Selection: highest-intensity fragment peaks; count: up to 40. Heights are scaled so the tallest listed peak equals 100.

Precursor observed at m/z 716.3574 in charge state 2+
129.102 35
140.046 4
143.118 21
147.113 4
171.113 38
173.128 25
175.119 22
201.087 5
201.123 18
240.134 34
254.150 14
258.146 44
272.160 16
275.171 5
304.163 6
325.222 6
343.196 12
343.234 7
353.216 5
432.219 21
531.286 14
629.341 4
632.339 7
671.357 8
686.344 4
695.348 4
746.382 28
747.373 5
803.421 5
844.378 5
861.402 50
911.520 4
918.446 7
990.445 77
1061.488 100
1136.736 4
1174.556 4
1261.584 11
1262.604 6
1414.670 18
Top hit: VASLAEDNTVQER (confidence 99%)
Modified residues: none | Calculated mass: 1430.7001 Da | Error: +0.1 ppm | Share of listed intensity explained: 82% | Bonds covered: 11 of 12 | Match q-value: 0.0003 | Neutral mass: 1430.700 Da
Assignments: 1061.49: y9, 990.45: y8, 861.40: y7, 258.15: b3, 171.11: b2, 240.13: b3-H2O, 746.38: y6, 173.13: int. SL-CO, 175.12: y1, 143.12: a2, 432.22: y3, 201.12: int. SL, 272.16: int. ASL, 254.15: int. ASL-H2O, 531.29: y4, 343.20: int. ASLA, 1261.58: y11, 632.34: y5, 304.16: y2, 201.09: int. AE, 844.38: y7-NH3, 353.22: b4-H2O, 686.34: b7, 1174.56: y10

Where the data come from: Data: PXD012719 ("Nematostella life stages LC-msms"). The sample analysed here came from Nematostella vectensis. enzyme=trypsin. Spectra were acquired on Q Exactive. Fragments with a clear isotope pattern were recalculated as singly charged ions.